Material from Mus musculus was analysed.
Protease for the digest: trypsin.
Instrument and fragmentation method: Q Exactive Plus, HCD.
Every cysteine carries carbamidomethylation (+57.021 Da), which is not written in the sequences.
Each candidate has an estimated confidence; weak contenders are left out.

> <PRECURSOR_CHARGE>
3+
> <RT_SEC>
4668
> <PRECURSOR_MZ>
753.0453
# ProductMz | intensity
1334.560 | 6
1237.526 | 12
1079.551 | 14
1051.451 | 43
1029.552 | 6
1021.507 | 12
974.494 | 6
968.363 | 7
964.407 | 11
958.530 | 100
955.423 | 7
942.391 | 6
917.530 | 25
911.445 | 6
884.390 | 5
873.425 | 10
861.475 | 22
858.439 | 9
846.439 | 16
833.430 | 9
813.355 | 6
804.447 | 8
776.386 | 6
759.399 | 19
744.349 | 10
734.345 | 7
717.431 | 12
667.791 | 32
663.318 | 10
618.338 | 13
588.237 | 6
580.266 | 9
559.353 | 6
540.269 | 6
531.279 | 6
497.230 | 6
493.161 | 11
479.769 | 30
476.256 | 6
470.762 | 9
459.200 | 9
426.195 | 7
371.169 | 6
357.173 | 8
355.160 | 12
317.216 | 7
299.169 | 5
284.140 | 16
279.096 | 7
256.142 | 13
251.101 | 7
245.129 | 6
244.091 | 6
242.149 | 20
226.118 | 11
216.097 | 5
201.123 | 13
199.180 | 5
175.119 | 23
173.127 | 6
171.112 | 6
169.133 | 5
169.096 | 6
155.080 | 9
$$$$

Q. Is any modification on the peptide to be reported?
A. No, none.

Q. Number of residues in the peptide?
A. A total of 24 residues.

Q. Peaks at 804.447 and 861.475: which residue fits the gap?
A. Gap of 57.028 observed, consistent with residue mass 57.021 for glycine (G).

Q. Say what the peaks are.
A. 175.119 is y1; 559.353 is y5; 717.431 is y7; 804.447 is y8; 861.475 is y9; 958.530 is y10; 479.769 is y10++; 1029.552 is y11; 242.149 is b3; 299.169 is b4; 459.200 is b5; 813.355 is b8; 884.390 is b9; 955.423 is b10; 470.762 is y10-H2O++; 226.118 is int(APG); 355.160 is int(PQE); 426.195 is int(PQEA); 497.230 is int(PQEAA)

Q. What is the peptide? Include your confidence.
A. GALGCPQEAATATAPGSGTAVTLR
Posterior probability: 99%

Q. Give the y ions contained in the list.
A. y1, y5, y7, y8, y9, y10 and y11.

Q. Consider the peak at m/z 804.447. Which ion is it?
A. m/z 804.447 is labelled y8, which refers to the last 8 residues (SGTAVTLR), charge 1+.

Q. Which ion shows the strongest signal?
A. m/z 958.530: y10, the last 10 residues (PGSGTAVTLR), charge 1+.